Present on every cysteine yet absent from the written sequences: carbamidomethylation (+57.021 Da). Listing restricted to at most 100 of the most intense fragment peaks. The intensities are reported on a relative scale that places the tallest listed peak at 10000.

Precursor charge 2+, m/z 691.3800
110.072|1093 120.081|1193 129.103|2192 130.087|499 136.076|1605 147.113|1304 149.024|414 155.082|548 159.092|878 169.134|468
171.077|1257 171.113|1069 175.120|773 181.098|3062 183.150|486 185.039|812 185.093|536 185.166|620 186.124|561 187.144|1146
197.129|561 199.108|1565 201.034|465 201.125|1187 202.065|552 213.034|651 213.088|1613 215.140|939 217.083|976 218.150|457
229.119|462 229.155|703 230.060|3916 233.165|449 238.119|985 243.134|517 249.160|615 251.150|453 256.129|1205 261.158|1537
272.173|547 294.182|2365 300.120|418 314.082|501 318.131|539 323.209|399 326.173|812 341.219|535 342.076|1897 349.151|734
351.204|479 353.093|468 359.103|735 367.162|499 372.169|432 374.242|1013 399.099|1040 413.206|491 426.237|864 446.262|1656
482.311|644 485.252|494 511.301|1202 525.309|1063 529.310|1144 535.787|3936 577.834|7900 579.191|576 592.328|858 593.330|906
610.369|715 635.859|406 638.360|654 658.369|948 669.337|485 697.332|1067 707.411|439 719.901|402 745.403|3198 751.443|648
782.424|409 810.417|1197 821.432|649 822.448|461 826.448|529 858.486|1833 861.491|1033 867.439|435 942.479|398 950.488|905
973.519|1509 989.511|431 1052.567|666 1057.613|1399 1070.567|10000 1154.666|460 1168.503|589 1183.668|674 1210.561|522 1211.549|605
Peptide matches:
* PTLPDISFHLGGK (confident)
Theoretical neutral mass: 1380.7402 Da
Precursor error: +3.8 ppm
Intensity explained: 41%
Cleavages seen: 10 of 12
Protein match: Renin (REN, P00797)
Protein's organism: Homo sapiens
Order not fixed by the main ion series: P1-T2
Annotation: 110.072 (immonium H), 120.081 (immonium F), 129.103 (y1-18), 130.087 (y1-17), 147.113 (y1), 171.113 (a2), 181.098 (b2-18), 186.124 (y2-18), 199.108 (b2), 261.158 (y3), 294.182 (b3-18), 326.173 (int LPD), 372.169 (int SFH), 374.242 (y4), 413.206 (int PDIS), 485.252 (int ISFH), 511.301 (y5), 535.787 (y10(2+)), 592.328 (y11(2+)), 658.369 (y6), 697.332 (int PDISFH), 745.403 (y7), 858.486 (y8), 973.519 (y9), 1070.567 (y10)

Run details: Sample source (organism): Homo sapiens. MS2 fragmentation method: HCD.